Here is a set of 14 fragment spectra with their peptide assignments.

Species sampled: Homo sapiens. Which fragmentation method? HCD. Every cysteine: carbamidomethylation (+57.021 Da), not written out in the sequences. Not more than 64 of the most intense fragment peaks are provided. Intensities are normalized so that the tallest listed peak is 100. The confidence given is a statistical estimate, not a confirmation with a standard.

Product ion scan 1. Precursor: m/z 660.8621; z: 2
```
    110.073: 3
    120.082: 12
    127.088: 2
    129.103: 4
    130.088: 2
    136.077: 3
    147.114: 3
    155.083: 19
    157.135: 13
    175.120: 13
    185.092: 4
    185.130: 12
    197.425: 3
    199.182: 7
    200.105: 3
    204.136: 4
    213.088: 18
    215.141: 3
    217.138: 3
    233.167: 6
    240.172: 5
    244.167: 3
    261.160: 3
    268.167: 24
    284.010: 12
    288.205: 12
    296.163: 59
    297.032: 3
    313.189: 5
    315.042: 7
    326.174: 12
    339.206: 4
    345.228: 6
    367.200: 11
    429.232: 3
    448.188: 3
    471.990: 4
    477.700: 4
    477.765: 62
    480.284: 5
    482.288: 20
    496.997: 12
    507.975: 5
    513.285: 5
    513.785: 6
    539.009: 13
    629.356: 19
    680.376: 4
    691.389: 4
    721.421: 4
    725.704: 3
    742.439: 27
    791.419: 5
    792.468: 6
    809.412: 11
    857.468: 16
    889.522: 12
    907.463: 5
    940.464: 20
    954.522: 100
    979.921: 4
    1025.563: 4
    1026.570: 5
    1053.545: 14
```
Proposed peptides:
1. (pyro)-QALAPDLFHGLR	confident
Identified fragments:
- 110.073: imm. H
- 120.082: imm. F
- 155.083: a2+
- 157.135: int AL-CO
- 175.120: y1+
- 185.092: int PD-CO
- 185.130: int AL
- 213.088: int PD
- 233.167: int LF-CO
- 261.160: int LF
- 268.167: a3+
- 288.205: y2+
- 296.163: b3+
- 326.174: int PDL
- 339.206: a4+
- 345.228: y3+
- 367.200: b4+
- 477.765: y8++
- 482.288: y4+
- 513.285: y9++
- 513.785: y9++ isotope
- 629.356: y5+
- 742.439: y6+
- 857.468: y7+
- 954.522: y8+
- 1025.563: y9+
- 1026.570: y9+ isotope

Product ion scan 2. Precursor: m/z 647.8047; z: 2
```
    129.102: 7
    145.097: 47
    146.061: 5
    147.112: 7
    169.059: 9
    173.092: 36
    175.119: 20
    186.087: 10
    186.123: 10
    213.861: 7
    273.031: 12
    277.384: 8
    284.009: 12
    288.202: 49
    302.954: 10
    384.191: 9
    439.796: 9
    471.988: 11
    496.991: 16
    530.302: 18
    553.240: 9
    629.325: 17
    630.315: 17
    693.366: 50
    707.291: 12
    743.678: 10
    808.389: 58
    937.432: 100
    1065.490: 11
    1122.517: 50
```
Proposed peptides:
1. TAGQEDYNQLR	confident
Identified fragments:
- 145.097: a2+
- 173.092: b2+
- 175.119: y1+
- 186.087: int GQ
- 288.202: y2+
- 530.302: y4+
- 553.240: y9-NH3++
- 693.366: y5+
- 808.389: y6+
- 937.432: y7+
- 1065.490: y8+
- 1122.517: y9+

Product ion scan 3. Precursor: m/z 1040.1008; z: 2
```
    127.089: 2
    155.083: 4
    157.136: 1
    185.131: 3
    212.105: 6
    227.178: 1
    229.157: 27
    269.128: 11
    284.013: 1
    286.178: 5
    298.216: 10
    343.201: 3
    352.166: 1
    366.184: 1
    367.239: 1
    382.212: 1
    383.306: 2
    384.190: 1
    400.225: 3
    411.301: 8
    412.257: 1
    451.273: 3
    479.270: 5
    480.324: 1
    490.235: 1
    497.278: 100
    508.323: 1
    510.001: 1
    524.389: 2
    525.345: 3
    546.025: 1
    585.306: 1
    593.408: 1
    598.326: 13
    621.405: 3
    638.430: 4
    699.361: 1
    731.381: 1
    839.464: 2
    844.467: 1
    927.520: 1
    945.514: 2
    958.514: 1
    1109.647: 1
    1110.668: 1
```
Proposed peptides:
1. ALLLLNPASFSIQLTPGGGPL	confident
Identified fragments:
- 127.089: int PG-CO
- 155.083: int PG
- 157.136: a2+
- 185.131: b2+
- 212.105: int NP
- 227.178: int LL
- 229.157: y2+
- 269.128: int PGGG
- 286.178: y3+
- 298.216: b3+
- 343.201: y4+
- 366.184: int PGGGP
- 383.306: a4+
- 400.225: y5+
- 411.301: b4+
- 490.235: int PASFS
- 497.278: y6+
- 524.389: b5+
- 598.326: y7+
- 621.405: b6-NH3+
- 638.430: b6+
- 839.464: y9+
- 1109.647: b11-H2O+

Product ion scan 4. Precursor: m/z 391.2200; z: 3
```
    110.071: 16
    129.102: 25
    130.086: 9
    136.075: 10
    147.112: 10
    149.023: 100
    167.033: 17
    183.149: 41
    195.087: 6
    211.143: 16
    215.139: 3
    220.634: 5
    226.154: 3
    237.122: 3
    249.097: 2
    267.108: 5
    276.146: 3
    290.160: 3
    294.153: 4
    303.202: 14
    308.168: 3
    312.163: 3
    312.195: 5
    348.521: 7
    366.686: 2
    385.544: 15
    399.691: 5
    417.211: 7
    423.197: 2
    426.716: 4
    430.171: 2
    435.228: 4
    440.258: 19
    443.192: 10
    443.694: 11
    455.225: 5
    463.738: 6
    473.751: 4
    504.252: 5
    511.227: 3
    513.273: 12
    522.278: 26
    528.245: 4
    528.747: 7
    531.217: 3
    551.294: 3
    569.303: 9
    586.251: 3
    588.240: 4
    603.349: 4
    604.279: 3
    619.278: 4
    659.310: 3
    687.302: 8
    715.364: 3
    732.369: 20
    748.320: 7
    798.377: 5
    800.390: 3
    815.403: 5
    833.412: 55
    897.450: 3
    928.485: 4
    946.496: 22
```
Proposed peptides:
1. KPLTYEHGVK	confident
Identified fragments:
- 110.071: imm. H
- 129.102: y1-H2O+
- 130.086: y1-NH3+
- 136.075: imm. Y
- 147.112: y1+
- 183.149: int PL-CO
- 195.087: int HG
- 211.143: int PL
- 215.139: int LT
- 220.634: y4++
- 226.154: b2+
- 249.097: int EH-H2O
- 267.108: int EH
- 276.146: y5-H2O++
- 294.153: int HGV
- 303.202: y3+
- 348.521: y9+++
- 366.686: y6++
- 385.544: precursor-NH3+++
- 417.211: y7++
- 423.197: int EHGV
- 426.716: b7-NH3++
- 430.171: int YEH
- 435.228: b7++
- 440.258: y4+
- 455.225: b8-NH3++
- 463.738: b8++
- 473.751: y8++
- 513.273: b9++
- 522.278: y9++
- 531.217: int TYEH
- 551.294: y5-H2O+
- 569.303: y5+
- 603.349: b5+
- 715.364: b6-NH3+
- 732.369: y6+
- 815.403: y7-H2O+
- 833.412: y7+
- 928.485: y8-H2O+
- 946.496: y8+

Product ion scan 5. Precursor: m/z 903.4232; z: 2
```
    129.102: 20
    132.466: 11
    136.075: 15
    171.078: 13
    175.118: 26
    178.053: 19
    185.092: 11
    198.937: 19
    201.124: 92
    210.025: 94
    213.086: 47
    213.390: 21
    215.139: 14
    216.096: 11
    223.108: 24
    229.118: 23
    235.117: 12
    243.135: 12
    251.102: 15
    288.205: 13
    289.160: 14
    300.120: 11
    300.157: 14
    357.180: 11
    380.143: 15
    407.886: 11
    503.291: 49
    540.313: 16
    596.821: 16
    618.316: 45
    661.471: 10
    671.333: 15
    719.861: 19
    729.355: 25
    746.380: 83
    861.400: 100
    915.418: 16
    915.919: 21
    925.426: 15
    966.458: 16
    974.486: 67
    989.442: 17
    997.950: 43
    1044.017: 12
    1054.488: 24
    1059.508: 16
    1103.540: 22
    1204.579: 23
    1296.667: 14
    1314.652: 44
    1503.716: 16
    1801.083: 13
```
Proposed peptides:
1. (ac)-M(ox)LPDSTEIDQDTINR	fairly confident
Identified fragments:
- 175.118: y1+
- 289.160: y2+
- 300.120: int PDS
- 503.291: y4+
- 618.316: y5+
- 729.355: y6-NH3+
- 746.380: y6+
- 861.400: y7+
- 974.486: y8+
- 1103.540: y9+
- 1204.579: y10+
- 1503.716: y13+

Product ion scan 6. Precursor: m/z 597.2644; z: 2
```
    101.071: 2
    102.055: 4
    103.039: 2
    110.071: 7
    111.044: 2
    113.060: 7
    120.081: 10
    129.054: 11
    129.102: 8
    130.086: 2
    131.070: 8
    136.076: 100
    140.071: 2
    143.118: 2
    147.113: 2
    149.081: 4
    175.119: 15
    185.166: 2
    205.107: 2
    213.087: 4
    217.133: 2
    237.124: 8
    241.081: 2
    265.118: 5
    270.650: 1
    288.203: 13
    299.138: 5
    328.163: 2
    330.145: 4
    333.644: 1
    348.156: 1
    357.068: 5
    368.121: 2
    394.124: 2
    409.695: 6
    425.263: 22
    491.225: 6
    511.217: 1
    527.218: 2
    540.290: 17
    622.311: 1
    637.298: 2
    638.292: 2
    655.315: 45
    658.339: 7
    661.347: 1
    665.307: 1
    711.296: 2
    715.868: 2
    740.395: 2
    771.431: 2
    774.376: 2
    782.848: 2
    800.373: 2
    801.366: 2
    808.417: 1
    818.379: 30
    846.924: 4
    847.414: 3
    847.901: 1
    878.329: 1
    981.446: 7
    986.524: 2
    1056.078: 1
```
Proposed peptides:
1. (pyro)-QTYYDDHLR	confident
Identified fragments:
- 101.071: imm. Q
- 110.071: imm. H
- 136.076: imm. Y
- 175.119: y1+
- 213.087: b2+
- 237.124: int TY-CO
- 265.118: int TY
- 270.650: y4++
- 288.203: y2+
- 328.163: y5++
- 348.156: a3+
- 368.121: int DDH
- 394.124: int YDD
- 409.695: y6++
- 425.263: y3+
- 491.225: y7++
- 540.290: y4+
- 638.292: y5-NH3+
- 655.315: y5+
- 800.373: y6-H2O+
- 818.379: y6+
- 981.446: y7+

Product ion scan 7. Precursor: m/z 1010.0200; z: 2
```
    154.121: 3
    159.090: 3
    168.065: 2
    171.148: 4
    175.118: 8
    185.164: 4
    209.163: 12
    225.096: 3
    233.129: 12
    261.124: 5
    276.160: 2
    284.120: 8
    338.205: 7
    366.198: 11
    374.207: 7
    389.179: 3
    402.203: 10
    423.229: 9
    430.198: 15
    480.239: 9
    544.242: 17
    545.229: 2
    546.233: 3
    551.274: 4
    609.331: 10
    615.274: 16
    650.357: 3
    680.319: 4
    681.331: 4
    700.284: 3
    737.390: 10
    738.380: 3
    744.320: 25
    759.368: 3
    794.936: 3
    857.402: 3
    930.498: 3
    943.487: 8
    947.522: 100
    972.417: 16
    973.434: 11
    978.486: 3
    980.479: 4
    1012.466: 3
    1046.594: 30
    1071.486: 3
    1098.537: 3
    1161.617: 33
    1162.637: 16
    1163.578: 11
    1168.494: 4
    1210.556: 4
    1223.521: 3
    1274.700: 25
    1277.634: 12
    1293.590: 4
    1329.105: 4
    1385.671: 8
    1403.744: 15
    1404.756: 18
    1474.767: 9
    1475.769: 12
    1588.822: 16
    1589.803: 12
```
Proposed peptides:
1. (ac)-KMENAELDVPIQSVFTR	fairly confident
Identified fragments:
- 175.118: y1+
- 276.160: y2+
- 423.229: y3+
- 545.229: b4+
- 609.331: y5+
- 737.390: y6+
- 930.498: y8-NH3+
- 947.522: y8+
- 973.434: b8+
- 1046.594: y9+
- 1161.617: y10+
- 1274.700: y11+
- 1403.744: y12+
- 1404.756: y12+ isotope
- 1474.767: y13+
- 1475.769: y13+ isotope
- 1588.822: y14+

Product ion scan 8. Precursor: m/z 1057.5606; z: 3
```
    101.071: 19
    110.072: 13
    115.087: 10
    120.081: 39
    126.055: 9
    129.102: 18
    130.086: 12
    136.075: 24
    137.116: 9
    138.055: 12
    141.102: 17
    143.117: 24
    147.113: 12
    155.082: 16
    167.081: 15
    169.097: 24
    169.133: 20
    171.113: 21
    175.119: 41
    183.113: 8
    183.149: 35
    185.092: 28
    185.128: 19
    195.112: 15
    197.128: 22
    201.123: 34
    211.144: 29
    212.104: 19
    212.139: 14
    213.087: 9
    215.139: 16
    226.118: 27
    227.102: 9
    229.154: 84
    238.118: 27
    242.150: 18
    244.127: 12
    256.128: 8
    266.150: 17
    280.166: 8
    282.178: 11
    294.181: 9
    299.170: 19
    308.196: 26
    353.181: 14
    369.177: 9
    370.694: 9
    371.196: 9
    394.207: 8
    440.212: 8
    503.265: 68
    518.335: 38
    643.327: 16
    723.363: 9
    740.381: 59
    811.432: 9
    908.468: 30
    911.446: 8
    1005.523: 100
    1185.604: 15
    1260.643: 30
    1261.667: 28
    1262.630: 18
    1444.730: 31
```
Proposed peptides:
1. AVQPPLPLPGFESPAGPAPSPSAPPAPPWQGR	fairly confident
Identified fragments:
- 101.071: imm. Q
- 120.081: imm. F
- 143.117: a2+
- 171.113: b2+
- 175.119: y1+
- 226.118: int PAG
- 238.118: int SPA-H2O
- 256.128: int SPA
- 266.150: int PAP
- 299.170: b3+
- 308.196: int PPL
- 353.181: int PAPS
- 369.177: int PSPS
- 370.694: y6++
- 394.207: int PAGPA
- 440.212: int PSPSA
- 503.265: y9++
- 518.335: int PPLPL
- 643.327: y5+
- 740.381: y6+
- 908.468: y8+
- 1005.523: y9+
- 1260.643: y12+
- 1444.730: y14+

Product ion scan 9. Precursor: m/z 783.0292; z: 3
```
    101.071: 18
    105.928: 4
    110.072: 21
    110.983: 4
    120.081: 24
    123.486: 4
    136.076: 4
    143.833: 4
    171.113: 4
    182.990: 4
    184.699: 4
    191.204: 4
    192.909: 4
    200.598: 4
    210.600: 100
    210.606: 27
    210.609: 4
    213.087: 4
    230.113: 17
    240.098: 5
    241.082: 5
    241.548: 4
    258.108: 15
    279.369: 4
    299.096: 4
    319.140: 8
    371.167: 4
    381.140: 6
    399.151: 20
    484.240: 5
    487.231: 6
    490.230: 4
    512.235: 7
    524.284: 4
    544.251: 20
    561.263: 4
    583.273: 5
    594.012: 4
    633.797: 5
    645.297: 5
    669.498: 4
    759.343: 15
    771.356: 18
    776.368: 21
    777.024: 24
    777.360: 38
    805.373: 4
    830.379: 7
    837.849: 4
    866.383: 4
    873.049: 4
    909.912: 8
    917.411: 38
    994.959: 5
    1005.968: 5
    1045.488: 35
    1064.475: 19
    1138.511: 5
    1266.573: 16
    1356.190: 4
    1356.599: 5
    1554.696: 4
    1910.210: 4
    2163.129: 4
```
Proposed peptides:
1. QETGIAGHPTYQFSANTGPAHY	confident
Identified fragments:
- 101.071: a1+
- 110.072: imm. H
- 120.081: imm. F
- 136.076: imm. Y
- 171.113: int GI
- 230.113: a2+
- 240.098: b2-H2O+
- 241.082: b2-NH3+
- 258.108: b2+
- 319.140: y2+
- 371.167: y7-H2O++
- 399.151: b4-NH3+
- 487.231: y4+
- 490.230: int PTYQ
- 512.235: b5-NH3+
- 544.251: y5+
- 583.273: b6-NH3+
- 633.797: b12-NH3++
- 645.297: y6+
- 759.343: y7+
- 776.368: b8-H2O+
- 777.024: precursor-H2O+++
- 777.360: y14++
- 830.379: y8+
- 909.912: y17++
- 917.411: y9+
- 994.959: y19++
- 1005.968: b20-H2O++
- 1045.488: y20++
- 1064.475: y10+
- 1138.511: b11-NH3+
- 1266.573: b12-NH3+

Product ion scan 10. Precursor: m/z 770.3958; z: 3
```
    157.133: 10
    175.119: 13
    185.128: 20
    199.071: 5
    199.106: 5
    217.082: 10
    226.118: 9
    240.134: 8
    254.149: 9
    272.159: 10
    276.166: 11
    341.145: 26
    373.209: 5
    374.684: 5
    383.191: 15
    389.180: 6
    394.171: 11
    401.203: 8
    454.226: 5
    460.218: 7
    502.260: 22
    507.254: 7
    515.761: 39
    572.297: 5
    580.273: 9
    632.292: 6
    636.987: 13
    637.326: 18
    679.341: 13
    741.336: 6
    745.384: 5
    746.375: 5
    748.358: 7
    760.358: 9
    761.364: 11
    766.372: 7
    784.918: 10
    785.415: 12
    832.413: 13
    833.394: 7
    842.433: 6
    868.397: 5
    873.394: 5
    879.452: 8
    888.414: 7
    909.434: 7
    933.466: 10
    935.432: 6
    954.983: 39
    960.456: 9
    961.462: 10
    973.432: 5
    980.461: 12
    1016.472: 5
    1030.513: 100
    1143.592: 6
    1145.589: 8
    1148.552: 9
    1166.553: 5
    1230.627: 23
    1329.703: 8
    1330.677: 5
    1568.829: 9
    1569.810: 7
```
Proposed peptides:
1. LASEPQDPAAVSLPTSSVPETRG	confident
Identified fragments:
- 157.133: a2+
- 185.128: b2+
- 199.071: int SE-H2O
- 199.106: int PT
- 217.082: int SE
- 226.118: int PQ
- 240.134: int PAA
- 254.149: b3-H2O+
- 272.159: b3+
- 341.145: int PQD
- 373.209: a4+
- 383.191: b4-H2O+
- 401.203: b4+
- 507.254: y10-NH3++
- 515.761: y10++
- 572.297: y11++
- 580.273: int PQDPAA
- 741.336: b7+
- 745.384: y7+
- 784.918: y16++
- 785.415: y16++ isotope
- 832.413: y8+
- 842.433: y17++
- 909.434: b9+
- 933.466: y9+
- 954.983: y19++
- 980.461: b10+
- 1030.513: y10+
- 1143.592: y11+
- 1148.552: b12-H2O+
- 1166.553: b12+
- 1230.627: y12+
- 1329.703: y13+
- 1568.829: y16+

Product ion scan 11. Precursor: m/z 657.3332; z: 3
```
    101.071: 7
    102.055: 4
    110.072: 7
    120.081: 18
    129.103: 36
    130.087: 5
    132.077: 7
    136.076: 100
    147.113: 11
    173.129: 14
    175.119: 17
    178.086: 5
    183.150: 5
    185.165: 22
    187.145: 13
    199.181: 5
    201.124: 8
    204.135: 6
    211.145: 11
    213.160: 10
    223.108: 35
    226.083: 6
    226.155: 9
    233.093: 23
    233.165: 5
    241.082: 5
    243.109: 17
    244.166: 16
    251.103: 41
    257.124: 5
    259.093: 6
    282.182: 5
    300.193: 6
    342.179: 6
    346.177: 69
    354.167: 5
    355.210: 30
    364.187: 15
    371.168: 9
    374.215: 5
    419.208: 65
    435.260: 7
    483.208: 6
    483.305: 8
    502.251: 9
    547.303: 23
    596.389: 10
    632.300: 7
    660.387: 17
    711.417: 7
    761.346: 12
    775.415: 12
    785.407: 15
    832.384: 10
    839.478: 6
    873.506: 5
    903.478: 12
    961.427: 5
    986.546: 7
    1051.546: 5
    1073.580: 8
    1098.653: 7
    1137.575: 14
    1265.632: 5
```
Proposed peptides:
1. YSLVNQQSFQDIKPM(ox)R	confident
Identified fragments:
- 101.071: imm. Q
- 120.081: imm. F
- 136.076: imm. Y
- 173.129: int SL-CO
- 175.119: y1+
- 185.165: int LV-CO
- 201.124: int SL
- 213.160: int LV
- 223.108: a2+
- 226.155: int KP
- 233.093: b2-H2O+
- 243.109: int NQ
- 251.103: b2+
- 257.124: int QQ
- 282.182: int SLV-H2O
- 300.193: int SLV
- 342.179: int VNQ
- 346.177: b3-H2O+
- 355.210: y3-CH4SO+
- 364.187: b3+
- 371.168: int NQQ
- 419.208: y3+
- 483.305: y4-CH4SO+
- 547.303: y4+
- 596.389: y5-CH4SO+
- 660.387: y5+
- 711.417: y6-CH4SO+
- 775.415: y6+
- 839.478: y7-CH4SO+
- 903.478: y7+
- 986.546: y8-CH4SO+
- 1073.580: y9-CH4SO+
- 1137.575: y9+
- 1265.632: y10+

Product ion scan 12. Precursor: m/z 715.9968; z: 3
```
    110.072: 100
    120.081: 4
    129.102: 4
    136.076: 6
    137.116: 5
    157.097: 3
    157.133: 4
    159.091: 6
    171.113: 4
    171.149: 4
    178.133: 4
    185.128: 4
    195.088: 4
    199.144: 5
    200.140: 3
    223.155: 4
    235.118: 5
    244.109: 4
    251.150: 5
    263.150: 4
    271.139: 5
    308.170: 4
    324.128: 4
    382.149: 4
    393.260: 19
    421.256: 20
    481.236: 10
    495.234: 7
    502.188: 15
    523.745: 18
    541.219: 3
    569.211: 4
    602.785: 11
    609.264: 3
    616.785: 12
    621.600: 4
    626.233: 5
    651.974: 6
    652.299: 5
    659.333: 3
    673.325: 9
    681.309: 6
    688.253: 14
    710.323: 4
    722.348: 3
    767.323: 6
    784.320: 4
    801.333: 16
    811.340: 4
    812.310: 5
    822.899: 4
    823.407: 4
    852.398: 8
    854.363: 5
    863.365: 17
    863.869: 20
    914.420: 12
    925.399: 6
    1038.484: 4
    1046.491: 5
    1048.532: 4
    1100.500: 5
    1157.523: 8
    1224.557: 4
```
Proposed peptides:
1. LGIHPSSCHGWILGEHGDSS	fairly confident
Identified fragments:
- 110.072: imm. H
- 159.091: imm. W
- 171.113: b2+
- 195.088: int HG
- 223.155: int IH-CO
- 235.118: int HP
- 244.109: int GW
- 251.150: int IH
- 308.170: int GIH
- 324.128: int GEH
- 393.260: a4+
- 421.256: b4+
- 495.234: b9++
- 502.188: y5+
- 523.745: b10++
- 569.211: int PSSCH
- 616.785: b11++
- 621.600: y17+++
- 626.233: int PSSCHG
- 673.325: b12++
- 688.253: y7+
- 710.323: precursor-NH3+++
- 801.333: y8+
- 822.899: b15++
- 823.407: b15++ isotope
- 852.398: b8+
- 854.363: y16-H2O++
- 863.365: y16++
- 863.869: y16++ isotope
- 914.420: y9+
- 1046.491: b10+
- 1100.500: y10+
- 1157.523: y11+

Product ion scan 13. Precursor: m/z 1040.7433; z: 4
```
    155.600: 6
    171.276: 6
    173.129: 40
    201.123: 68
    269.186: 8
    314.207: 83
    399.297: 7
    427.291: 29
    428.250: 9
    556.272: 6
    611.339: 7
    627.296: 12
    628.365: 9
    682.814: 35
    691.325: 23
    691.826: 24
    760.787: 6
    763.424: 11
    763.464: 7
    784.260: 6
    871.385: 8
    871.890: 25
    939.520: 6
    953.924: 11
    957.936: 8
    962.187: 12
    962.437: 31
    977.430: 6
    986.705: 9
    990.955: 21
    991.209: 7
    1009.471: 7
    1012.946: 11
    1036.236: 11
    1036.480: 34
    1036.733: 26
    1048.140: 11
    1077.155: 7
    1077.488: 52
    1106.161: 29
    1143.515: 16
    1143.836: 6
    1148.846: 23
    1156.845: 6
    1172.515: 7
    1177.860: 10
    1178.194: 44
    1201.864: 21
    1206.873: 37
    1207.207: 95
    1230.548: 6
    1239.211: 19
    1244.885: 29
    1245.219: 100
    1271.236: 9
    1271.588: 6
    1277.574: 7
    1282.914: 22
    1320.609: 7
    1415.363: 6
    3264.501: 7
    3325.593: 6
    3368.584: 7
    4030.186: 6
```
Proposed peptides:
1. SLLLNSSQSSTSEETVLRSDAPDSTGDQPGLHQDNSSNGK isolated at M+1	fairly confident
Identified fragments:
- 173.129: a2+
- 201.123: b2+
- 314.207: b3+
- 399.297: a4+
- 427.291: b4+
- 428.250: int LLNS
- 611.339: b6-NH3+
- 627.296: y12++
- 628.365: b6+
- 682.814: y13-NH3++
- 691.325: y13++
- 691.826: y13++ isotope
- 871.385: y17++
- 871.890: y17++ isotope
- 962.187: y37++++
- 962.437: y37++++ isotope
- 977.430: y19++
- 1012.946: y20++
- 1036.236: precursor-NH3++++
- 1036.480: precursor-NH3++++ isotope
- 1036.733: precursor-NH3++++ 2nd isotope
- 1048.140: y30+++
- 1077.155: y31+++
- 1077.488: y31+++ isotope
- 1106.161: y32+++
- 1148.846: y33+++
- 1177.860: y34+++
- 1178.194: y34+++ isotope
- 1206.873: y35+++
- 1207.207: y35+++ isotope
- 1244.885: y36+++
- 1245.219: y36+++ isotope

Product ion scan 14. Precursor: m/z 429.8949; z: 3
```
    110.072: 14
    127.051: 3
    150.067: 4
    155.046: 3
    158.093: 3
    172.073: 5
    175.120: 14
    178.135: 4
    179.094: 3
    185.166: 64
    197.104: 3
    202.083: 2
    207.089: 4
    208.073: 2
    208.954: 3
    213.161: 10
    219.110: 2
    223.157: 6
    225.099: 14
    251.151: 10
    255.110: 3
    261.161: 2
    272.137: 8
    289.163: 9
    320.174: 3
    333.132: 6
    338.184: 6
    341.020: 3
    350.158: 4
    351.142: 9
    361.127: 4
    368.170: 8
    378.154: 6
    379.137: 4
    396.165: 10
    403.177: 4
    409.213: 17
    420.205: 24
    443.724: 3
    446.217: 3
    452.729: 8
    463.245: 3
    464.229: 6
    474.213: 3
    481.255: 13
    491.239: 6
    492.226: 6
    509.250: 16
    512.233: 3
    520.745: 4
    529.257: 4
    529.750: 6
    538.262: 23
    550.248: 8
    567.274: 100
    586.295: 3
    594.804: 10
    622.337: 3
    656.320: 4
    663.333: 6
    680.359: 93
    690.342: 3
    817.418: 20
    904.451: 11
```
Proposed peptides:
1. VLGNSHLFMNR	confident
Identified fragments:
- 110.072: imm. H
- 158.093: y1-NH3+
- 172.073: int GN
- 175.120: y1+
- 185.166: a2+
- 197.104: int SH-CO
- 202.083: int NS
- 207.089: int SH-H2O
- 213.161: b2+
- 223.157: int HL-CO
- 225.099: int SH
- 251.151: int HL
- 261.161: int LF
- 272.137: y2-NH3+
- 289.163: y2+
- 320.174: int SHL-H2O
- 338.184: int SHL
- 396.165: int GNSH
- 403.177: y3-NH3+
- 409.213: y6++
- 420.205: y3+
- 443.724: y7-H2O++
- 452.729: y7++
- 529.257: y9-H2O++
- 529.750: y9-NH3++
- 538.262: y9++
- 550.248: y4-NH3+
- 567.274: y4+
- 586.295: y10-NH3++
- 594.804: y10++
- 663.333: y5-NH3+
- 680.359: y5+
- 817.418: y6+
- 904.451: y7+